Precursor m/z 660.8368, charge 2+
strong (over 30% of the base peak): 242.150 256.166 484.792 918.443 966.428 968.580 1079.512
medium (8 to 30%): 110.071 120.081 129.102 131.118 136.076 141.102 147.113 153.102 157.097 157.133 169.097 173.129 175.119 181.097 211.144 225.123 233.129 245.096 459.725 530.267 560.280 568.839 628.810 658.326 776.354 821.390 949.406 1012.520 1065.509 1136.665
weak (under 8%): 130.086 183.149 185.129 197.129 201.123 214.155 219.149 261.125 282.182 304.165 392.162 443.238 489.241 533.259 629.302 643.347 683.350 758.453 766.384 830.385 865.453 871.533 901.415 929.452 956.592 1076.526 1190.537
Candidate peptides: {"GVVFPYQSPNGR": "99%"}
Mods: none; Theoretical neutral mass: 1319.6622 Da; Error: -2.4 ppm; Matched intensity: 36%; From protein: Hyaluronan and proteoglycan link protein 3 (HAPLN3, Q96S86); Order not fixed by the main ion series: G1-V2, P9-G11
Fragment matches: 918.44 = y8 | 256.17 = b3 | 129.10 = a2 | 136.08 = Imm-Y | 120.08 = Imm-F | 157.10 = b2 | 1065.51 = y9 | 459.73 = y8^2+ | 175.12 = y1 | 821.39 = y7 | 658.33 = y6 | 530.27 = y5 | 443.24 = y4 | 533.26 = y9^2+ | 901.42 = y8-NH3

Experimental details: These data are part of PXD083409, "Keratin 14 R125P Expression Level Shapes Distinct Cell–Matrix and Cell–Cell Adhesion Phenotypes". Taxonomy: Homo sapiens. Experimental condition: material: integrin adhesion complexes from keratinocytes; time: 72 h culture; extract: DTBP-crosslinked integrin adhesion complex isolation, in-gel trypsin digestion. Digestion: trypsin. Run on Q Exactive HF.